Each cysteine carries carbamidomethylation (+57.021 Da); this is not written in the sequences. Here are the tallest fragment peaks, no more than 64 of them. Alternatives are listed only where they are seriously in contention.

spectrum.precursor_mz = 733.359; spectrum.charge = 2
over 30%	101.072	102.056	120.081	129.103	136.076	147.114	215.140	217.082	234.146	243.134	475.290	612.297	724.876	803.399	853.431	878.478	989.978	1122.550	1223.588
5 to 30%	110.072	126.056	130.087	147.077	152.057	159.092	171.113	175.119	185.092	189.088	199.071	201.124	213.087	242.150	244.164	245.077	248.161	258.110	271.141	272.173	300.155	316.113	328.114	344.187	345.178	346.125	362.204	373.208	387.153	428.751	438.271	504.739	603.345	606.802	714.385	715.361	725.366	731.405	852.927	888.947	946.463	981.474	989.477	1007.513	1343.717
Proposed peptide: LETN(deam)EFQQLQSK - very high
Modified residues: deamidation on N4
Formula: C63H100N16O24
Calculated mass: 1464.7096 Da
From protein: Inhibitor of nuclear factor kappa-B kinase-interacting protein (IKBIP, Q70UQ0)
Position in protein: 81-92
Taxon: Homo sapiens
Precursor neutral mass: 1464.703 Da
Residues the ladder does not order: L1-E2
Fragment annotation: 101.072 (imm Q), 102.056 (imm E), 120.081 (imm F), 129.103 (y1-H2O), 130.087 (y1-NH3), 147.114 (y1), 189.088 (internal TN(deam)-CO), 199.071 (internal TN(deam)-H2O), 215.140 (a2), 217.082 (internal TN(deam)), 234.146 (y2), 242.150 (internal QL), 243.134 (b2), 245.077 (internal N(deam)E), 328.114 (internal ETN(deam)-H2O), 344.187 (b3), 345.178 (y3-NH3), 346.125 (internal ETN(deam)), 362.204 (y3), 475.290 (y4), 603.345 (y5), 612.297 (y10++), 714.385 (y6-NH3), 731.405 (y6), 878.478 (y7), 1007.513 (y8), 1122.550 (y9), 1223.588 (y10)

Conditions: Taxonomy: Homo sapiens. The sample: material: cells; extract: HLA class I bound peptides (immunoprecipitation); fraction: SCX fraction 1. The experiment used HCD for fragmentation.